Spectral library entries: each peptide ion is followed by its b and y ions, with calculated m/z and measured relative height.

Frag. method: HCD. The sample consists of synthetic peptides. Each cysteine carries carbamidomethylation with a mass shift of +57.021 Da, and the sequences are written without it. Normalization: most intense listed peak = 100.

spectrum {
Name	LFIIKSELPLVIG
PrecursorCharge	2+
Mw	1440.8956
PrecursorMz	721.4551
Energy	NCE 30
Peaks
189.123,100 <y2>
261.160,71 <b2>
288.192,11 <y3>
374.244,44 <b3>
416.252,1 <b7++>
472.794,8 <b8++>
487.328,15 <b4>
498.329,20 <y5>
521.321,90 <b9++>
577.863,18 <b10++>
611.413,3 <y6>
615.423,4 <b5>
627.397,6 <b11++>
702.455,5 <b6>
831.497,17 <b7>
944.582,81 <b8>
955.582,4 <y9>
1041.634,10 <b9>
1068.666,4 <y10>
1154.718,95 <b10>
1181.750,3 <y11>
1253.787,54 <b11>
}

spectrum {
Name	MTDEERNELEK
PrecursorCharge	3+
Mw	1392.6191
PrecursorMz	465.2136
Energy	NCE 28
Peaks
147.113,6 <y1>
233.095,4 <b2>
276.155,3 <y2>
348.122,1 <b3>
389.239,2 <y3>
394.717,1 <y6++>
459.238,5 <y7++>
477.165,1 <b4>
503.201,1 <b8++>
518.282,1 <y4>
523.759,10 <y8++>
581.273,41 <y9++>
624.264,1 <b10++>
631.797,100 <y10++>
788.426,1 <y6>
917.469,1 <y7>
1005.394,1 <b8>
1046.511,1 <y8>
1118.478,1 <b9>
}

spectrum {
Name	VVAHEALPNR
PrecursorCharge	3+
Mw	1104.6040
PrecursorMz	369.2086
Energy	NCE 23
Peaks
175.119,5 <y1>
193.611,21 <y3++>
199.144,10 <b2>
204.124,1 <b4++>
250.153,1 <y4++>
268.645,4 <b5++>
289.162,4 <y2>
304.164,8 <b6++>
360.706,1 <b7++>
386.215,92 <y3>
407.240,2 <b4>
418.722,40 <y7++>
454.241,100 <y8++>
499.299,11 <y4>
503.775,91 <y9++>
536.283,4 <b5>
570.336,17 <y5>
607.320,41 <b6>
699.378,30 <y6>
720.404,5 <b7>
836.437,1 <y7>
}

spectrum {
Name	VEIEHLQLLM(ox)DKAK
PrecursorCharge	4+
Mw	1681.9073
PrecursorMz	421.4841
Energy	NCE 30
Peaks
147.113,18 <y1>
173.626,3 <y3++>
218.150,22 <y2>
229.118,38 <b2>
304.656,11 <b5++>
304.657,11 <y5++>
342.202,1 <b3>
346.245,28 <y3>
361.198,20 <b6++>
361.199,20 <y6++>
404.897,9 <y10+++>
417.741,7 <y7++>
447.911,5 <y11+++>
461.272,38 <y4>
471.245,2 <b4>
481.769,4 <b8++>
481.771,4 <y8++>
485.606,12 <y12+++>
528.620,1 <y13+++>
538.311,8 <b9++>
538.313,8 <y9++>
606.842,30 <y10++>
608.304,100 <b5>
608.307,100 <y5>
671.363,21 <y11++>
721.388,43 <b6>
721.391,43 <y6>
727.905,3 <y12++>
834.475,19 <y7>
849.446,4 <b7>
962.531,7 <b8>
962.534,7 <y8>
1075.615,8 <b9>
1075.618,8 <y9>
}

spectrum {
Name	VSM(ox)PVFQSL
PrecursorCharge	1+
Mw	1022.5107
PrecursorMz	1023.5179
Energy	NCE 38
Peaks
132.102,25 <y1>
187.108,16 <b2>
334.143,100 <b3>
347.193,16 <y3>
431.196,64 <b4>
494.261,11 <y4>
530.264,18 <b5>
677.333,3 <b6>
690.382,20 <y6>
}

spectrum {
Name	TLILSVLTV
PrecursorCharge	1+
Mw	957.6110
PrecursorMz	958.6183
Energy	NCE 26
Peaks
215.139,38 <b2>
328.223,62 <b3>
441.307,82 <b4>
528.339,76 <b5>
627.408,100 <b6>
}

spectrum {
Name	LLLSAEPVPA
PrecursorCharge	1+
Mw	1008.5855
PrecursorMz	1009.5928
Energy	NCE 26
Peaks
187.108,100 <y2>
227.175,14 <b2>
286.176,2 <y3>
340.259,10 <b3>
383.229,44 <y4>
427.292,8 <b4>
498.329,13 <b5>
512.271,11 <y5>
583.309,2 <y6>
627.371,58 <b6>
670.341,2 <y7>
724.424,21 <b7>
783.425,3 <y8>
823.492,66 <b8>
920.545,2 <b9>
}

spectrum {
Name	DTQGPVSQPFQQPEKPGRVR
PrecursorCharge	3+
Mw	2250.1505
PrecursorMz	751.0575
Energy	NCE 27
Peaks
217.082,12 <b2>
402.162,15 <b4>
469.780,6 <y8++>
719.899,43 <y12++>
783.929,16 <y13++>
827.445,40 <y14++>
876.979,5 <y15++>
925.505,56 <y16++>
954.016,100 <y17++>
1018.045,17 <y18++>
}